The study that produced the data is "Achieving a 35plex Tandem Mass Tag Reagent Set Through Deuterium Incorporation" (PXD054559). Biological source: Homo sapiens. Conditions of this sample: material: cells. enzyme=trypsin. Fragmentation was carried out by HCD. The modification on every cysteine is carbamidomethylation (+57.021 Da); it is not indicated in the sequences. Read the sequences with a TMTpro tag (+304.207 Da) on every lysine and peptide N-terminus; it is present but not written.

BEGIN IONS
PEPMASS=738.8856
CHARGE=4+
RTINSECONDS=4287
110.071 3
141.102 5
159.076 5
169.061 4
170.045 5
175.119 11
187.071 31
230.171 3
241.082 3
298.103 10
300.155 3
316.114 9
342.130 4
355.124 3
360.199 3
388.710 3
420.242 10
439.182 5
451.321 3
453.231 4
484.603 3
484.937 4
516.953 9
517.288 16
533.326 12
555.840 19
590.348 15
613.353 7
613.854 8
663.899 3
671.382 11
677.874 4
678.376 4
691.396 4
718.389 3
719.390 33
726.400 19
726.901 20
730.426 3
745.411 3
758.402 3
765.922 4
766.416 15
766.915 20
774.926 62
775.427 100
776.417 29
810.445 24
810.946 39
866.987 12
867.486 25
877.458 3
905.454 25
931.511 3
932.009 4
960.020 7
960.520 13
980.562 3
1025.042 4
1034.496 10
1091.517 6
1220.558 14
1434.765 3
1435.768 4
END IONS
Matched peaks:
ion	m/z
GE-CO internal	159.076
GE-H2O internal	169.061
y1	175.119
GE internal	187.071
EGE-H2O internal	298.103
LGE internal	300.155
EGE internal	316.114
PED internal	342.130
b1	420.242
PPED internal	439.182
y13³⁺	484.603
y13³⁺ iso1	484.937
y14³⁺	516.953
y14³⁺ iso1	517.288
b2	533.326
y10²⁺	555.840
b3	590.348
y11²⁺	613.353
y11²⁺ iso1	613.854
y6	671.382
y12²⁺	677.874
y12²⁺ iso1	678.376
a4	691.396
b4	719.390
y13²⁺	726.400
y13²⁺ iso1	726.901
b5-H2O	758.402
y14-H2O²⁺	765.922
y14-NH3²⁺	766.416
y14-NH3²⁺ iso1	766.915
y14²⁺	774.926
y14²⁺ iso1	775.427
b5	776.417
y15²⁺	810.445
y15²⁺ iso1	810.946
y16²⁺	866.987
y8-NH3	867.486
a6	877.458
b6	905.454
y17²⁺	931.511
y17²⁺ iso1	932.009
y18²⁺	960.020
y18²⁺ iso1	960.520
y9-NH3	980.562
b7	1034.496
b8	1091.517
b9	1220.558
y13-NH3	1434.765
y13-NH3 iso1	1435.768
Possible peptides:
1. DLGEGEEGELAPPEDLLGRPQALSR (prob. 99%)
Elemental formula: C120[13C]7H207N33[15N]2O45 | Monoisotopic mass: 2951.5161 Da | Mass error: -0.9 ppm | Intensity explained: 93% | Backbone bonds with an ion: 17 of 24 | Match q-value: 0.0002 | Stretches of unproven order: L16-R19, P20-S24